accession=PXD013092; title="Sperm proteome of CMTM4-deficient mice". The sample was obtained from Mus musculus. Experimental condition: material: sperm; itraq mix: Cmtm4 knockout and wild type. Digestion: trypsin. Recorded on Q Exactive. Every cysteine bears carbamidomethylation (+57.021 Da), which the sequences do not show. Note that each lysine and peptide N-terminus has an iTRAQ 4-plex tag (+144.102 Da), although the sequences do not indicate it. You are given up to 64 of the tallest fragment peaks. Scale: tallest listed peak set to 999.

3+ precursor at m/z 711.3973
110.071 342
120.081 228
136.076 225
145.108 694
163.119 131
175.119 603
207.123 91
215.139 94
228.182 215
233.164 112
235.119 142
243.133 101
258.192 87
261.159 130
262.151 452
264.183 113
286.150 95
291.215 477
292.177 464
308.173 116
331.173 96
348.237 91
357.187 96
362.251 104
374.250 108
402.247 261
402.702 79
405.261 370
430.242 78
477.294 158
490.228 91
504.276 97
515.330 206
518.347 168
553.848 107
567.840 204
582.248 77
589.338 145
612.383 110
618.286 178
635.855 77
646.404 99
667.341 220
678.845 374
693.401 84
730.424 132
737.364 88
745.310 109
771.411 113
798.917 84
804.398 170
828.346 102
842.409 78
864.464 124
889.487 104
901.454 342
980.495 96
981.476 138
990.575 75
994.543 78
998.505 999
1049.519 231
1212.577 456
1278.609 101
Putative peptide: FIIQSEKPPHYLESR (near certain)
Mods: only the fixed ones
Calculated monoisotopic mass: 2131.1670 Da
Precursor mass error: +1.5 ppm
Cleavages seen: 12 of 14
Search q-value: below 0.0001
Peak annotations:
* 110.071 = immonium H
* 120.081 = immonium F
* 136.076 = immonium Y
* 145.108 = intact tag
* 175.119 = y1
* 207.123 = PH-CO internal
* 215.139 = LE-CO internal
* 235.119 = PH internal
* 243.133 = LE internal
* 262.151 = y2
* 264.183 = a1
* 292.177 = b1
* 374.250 = EK-CO internal
* 402.247 = EK internal
* 402.702 = y6^2
* 405.261 = b2
* 504.276 = y4
* 518.347 = b3
* 567.840 = b7^2
* 635.855 = y9^2
* 646.404 = b4
* 667.341 = y5
* 737.364 = PPHYLE internal
* 798.917 = y12-H2O^2
* 804.398 = y6
* 864.464 = y13^2
* 901.454 = y7
* 980.495 = y8-H2O
* 981.476 = y8-NH3
* 998.505 = y8